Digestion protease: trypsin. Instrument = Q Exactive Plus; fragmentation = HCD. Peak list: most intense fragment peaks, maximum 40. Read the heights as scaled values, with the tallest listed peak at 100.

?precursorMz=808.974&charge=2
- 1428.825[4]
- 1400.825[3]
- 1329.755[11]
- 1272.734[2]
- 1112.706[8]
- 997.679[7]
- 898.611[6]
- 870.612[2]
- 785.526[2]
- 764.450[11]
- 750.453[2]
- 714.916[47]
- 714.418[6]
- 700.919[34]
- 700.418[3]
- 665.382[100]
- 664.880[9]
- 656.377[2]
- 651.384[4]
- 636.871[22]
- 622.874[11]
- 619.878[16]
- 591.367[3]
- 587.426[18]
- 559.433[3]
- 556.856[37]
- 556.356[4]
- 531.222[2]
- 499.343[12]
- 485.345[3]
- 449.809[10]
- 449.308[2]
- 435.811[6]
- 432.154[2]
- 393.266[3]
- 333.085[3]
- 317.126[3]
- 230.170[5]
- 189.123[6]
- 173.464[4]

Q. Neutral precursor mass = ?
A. From (m/z − 1.00728) × 2 we get 1615.933 Da.

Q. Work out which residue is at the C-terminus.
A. Alanine (A).

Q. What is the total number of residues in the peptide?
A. Peptide length = 11 residues.

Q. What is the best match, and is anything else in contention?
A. [+229.1629]-K[+229.1629]PTIVDC[+57.0215]GVVA - 0.99

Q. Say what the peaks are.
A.
m/z 189.123: y2
m/z 587.426: b1
m/z 785.526: b3
m/z 898.611: b4
m/z 997.679: b5
m/z 499.343: b5++
m/z 1112.706: b6
m/z 556.856: b6++
m/z 1272.734: b7
m/z 636.871: b7++
m/z 1329.755: b8
m/z 665.382: b8++
m/z 1428.825: b9
m/z 714.916: b9++
m/z 764.450: b10++
m/z 656.377: b8-H2O++
m/z 559.433: a1
m/z 870.612: a4
m/z 1400.825: a9
m/z 317.126: C[+57.0215]GV internal
m/z 333.085: DC[+57.0215]G internal
m/z 432.154: VDC[+57.0215]G internal
m/z 230.170: intact tag